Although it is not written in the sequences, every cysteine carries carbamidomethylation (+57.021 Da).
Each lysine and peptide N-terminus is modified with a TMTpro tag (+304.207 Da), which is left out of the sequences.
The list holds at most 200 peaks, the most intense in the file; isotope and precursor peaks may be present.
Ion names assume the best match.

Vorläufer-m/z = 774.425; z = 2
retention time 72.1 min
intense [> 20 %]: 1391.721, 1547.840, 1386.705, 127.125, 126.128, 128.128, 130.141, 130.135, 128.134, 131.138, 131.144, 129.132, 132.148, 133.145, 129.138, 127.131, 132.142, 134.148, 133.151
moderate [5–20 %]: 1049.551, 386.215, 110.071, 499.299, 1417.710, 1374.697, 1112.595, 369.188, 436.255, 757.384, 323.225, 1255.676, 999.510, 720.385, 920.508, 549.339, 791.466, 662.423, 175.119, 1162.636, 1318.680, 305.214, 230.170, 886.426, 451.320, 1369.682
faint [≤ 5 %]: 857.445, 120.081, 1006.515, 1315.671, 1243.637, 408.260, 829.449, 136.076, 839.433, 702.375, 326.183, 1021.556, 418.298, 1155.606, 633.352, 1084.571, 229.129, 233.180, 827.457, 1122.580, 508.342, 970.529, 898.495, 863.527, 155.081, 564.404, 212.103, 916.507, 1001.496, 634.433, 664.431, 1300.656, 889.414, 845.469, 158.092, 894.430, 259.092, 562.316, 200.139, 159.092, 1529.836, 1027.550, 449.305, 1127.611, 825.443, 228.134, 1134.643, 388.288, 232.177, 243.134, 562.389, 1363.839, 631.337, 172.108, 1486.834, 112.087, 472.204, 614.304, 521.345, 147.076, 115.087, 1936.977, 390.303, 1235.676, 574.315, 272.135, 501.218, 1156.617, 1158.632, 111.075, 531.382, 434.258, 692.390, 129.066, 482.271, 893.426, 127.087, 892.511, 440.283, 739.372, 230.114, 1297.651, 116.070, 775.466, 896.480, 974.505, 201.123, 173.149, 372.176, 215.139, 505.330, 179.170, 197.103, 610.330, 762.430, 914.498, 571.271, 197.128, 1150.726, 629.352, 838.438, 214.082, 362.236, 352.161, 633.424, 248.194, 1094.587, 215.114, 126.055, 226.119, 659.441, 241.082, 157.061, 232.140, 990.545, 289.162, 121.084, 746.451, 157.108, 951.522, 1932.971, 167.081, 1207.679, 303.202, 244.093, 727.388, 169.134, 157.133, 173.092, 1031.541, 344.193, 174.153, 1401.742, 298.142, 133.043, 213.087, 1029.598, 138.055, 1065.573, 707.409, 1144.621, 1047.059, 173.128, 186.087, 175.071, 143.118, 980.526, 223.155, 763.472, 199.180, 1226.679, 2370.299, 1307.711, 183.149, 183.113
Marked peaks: 175.119 is y1 +R, 232.140 is y2 +G, 289.162 is y3 +G, 386.215 is y4 +P, 499.299 is y5 +I, 757.384 is y7 +EE, 886.426 is y8 +E, 999.510 is y9 +L, 1112.595 is y10 +L, 436.255 is b1 +M, 549.339 is b2 +L, 662.423 is b3 +L, 791.466 is b4 +E, 920.508 is b5 +E, 1049.551 is b6 +E, 1162.636 is b7 +I, 157.108 is y1-H2O, 158.092 is y1-NH3, 215.114 is y2-NH3, 272.135 is y3-NH3, 369.188 is y4-NH3, 482.271 is y5-NH3, 610.330 is y6-H2O, 739.372 is y7-H2O, 1094.587 is y10-H2O, 1031.541 is b6-H2O, 1144.621 is b7-H2O, 408.260 is a1, 521.345 is a2, 634.433 is a3, 763.472 is a4, 892.511 is a5, 1021.556 is a6, 1134.643 is a7, 1547.840 is parent, 212.103 is internal PGG, 372.176 is internal LEE, 501.218 is internal LEEE, 112.087 is imm R-NH3, 305.214 is tag ion, 126.128 is reporter, 127.125 is reporter, 127.131 is reporter, 128.128 is reporter, 128.134 is reporter, 129.132 is reporter, 129.138 is reporter, 130.135 is reporter, 130.141 is reporter, 131.138 is reporter, 131.144 is reporter, 132.142 is reporter, 132.148 is reporter, 133.145 is reporter, 133.151 is reporter, 134.148 is reporter
Best candidate: MLLEEEIPGGR (firm, 99%)
PTMs: only the fixed ones; Formula: C61[13C]7H115N15[15N]2O21S; Intensity explained: 64%; Bonds covered: 10 of 10; Protein: Abl-interactor 2 (Abi2, A0ABK0L5F0); Location: 6-16; Organism: Rattus norvegicus; Observed mass: 1546.835 Da; Specificity: one end was not made by the enzyme

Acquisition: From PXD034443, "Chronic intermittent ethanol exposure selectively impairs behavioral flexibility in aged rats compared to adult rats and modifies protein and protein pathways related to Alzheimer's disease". Source organism: Rattus norvegicus. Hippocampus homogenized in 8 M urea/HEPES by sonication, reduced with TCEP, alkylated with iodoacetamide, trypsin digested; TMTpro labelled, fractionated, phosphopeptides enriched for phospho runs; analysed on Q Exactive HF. Sample details: material: hippocampus; time: young adult (8 weeks old at start); tmt mix: ethanol gavage and water gavage rats; fraction: 19. The protease used was trypsin. Instrument for these spectra: Q Exactive HF.